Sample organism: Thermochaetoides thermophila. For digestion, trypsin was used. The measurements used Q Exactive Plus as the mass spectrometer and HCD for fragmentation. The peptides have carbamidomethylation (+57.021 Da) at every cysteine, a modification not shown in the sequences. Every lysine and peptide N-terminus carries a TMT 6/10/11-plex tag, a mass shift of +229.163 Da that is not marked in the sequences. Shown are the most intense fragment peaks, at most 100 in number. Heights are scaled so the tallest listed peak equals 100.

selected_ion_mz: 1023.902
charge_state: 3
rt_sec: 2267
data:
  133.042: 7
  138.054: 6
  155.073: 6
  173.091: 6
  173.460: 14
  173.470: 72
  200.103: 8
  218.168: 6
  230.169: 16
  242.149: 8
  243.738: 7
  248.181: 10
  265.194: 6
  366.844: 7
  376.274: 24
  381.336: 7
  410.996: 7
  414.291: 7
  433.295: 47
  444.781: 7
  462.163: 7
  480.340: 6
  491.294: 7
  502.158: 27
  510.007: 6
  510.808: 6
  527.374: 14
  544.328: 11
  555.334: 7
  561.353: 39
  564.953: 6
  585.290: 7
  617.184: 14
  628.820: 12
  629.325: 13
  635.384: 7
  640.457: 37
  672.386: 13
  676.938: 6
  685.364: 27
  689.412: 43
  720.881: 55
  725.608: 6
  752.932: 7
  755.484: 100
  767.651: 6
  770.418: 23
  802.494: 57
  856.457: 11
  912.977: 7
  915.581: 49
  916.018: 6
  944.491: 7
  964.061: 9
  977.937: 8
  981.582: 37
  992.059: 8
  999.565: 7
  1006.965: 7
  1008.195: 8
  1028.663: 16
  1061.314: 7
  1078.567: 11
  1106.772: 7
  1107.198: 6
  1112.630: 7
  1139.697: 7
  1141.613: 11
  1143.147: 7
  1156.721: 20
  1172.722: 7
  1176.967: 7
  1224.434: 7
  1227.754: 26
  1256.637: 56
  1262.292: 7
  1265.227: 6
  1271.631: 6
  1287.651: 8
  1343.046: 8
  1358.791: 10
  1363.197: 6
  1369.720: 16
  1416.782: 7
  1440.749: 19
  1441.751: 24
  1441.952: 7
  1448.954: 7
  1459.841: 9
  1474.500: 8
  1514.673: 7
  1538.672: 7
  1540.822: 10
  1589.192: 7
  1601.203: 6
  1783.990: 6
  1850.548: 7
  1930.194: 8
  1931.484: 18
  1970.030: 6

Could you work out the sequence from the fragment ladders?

For precursor m/z 1023.902 and charge 3+: neutral mass 3068.684 Da.

The y-ion series, read from the C-terminus, with a start of 19.018 (water plus a proton):
y1 376.274: +357.256 = K(+229.16)
y2 433.295: +57.021 = G
y3 561.353: +128.058 = Q
y4 689.412: +128.059 = Q
y5 802.494: +113.082 = L/I
y6 915.581: +113.087 = L/I
y7 1028.663: +113.082 = L/I
y8 1156.721: +128.058 = Q
y9 1227.754: +71.033 = A
y10 1358.791: +131.037 = M
y11 1459.841: +101.050 = T
End of the y ladder to MH+: 1609.85 = an unassigned stretch

Starting from a proton (1.007), the b series reads from the N-terminus:
b2 414.291: +413.284 = a gap, perhaps A + L/I, after taking off the terminal +229.16
b3 527.374: +113.083 = L/I
b4 640.457: +113.083 = L/I
b5 755.484: +115.027 = D
b7 981.582: +226.098 = a gap, perhaps E + P
b8 1141.613: +160.031 = C(+57.02)
b9 1256.637: +115.024 = D
b10 1369.720: +113.083 = L/I
b11 1440.749: +71.029 = A

b 1440.749 plus y 1459.841 differs from the neutral mass plus two protons by 170.11 = a gap, perhaps A + V, or G + L/I

Together the steps give <413.284>LLD<226.098>CDLA<170.11>TMAQLLLQQGK, with each open stretch written as its mass. Mass does not tell L from I, so L stands for either.

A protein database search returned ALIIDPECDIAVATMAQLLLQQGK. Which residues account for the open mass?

413.284: (tmt)-AL, 413.284 by calculation
226.098: PE, 226.095 by calculation
170.11: VA, 170.106 by calculation
Calculated mass 3068.702 Da; observed 3068.684 Da.

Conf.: 0.99
Fragment ions: y1 (376.274), y2 (433.295), y3 (561.353), y4 (689.412), y5 (802.494), y6 (915.581), y7 (1028.663), y8 (1156.721), y9 (1227.754), y10 (1358.791), y11 (1459.841), b2 (414.291), b3 (527.374), b4 (640.457), b5 (755.484), b7 (981.582), b8 (1141.613), b9 (1256.637), b10 (1369.720), b11 (1440.749), y3-NH3 (544.328), y4-NH3 (672.386), y8-NH3 (1139.697), int. AT (173.091), int. AQ (200.103), int. QL (242.149), int. DPEC (502.158), Imm-C(cam) (133.042), tag ion (230.169), b11 M+1 (1441.751)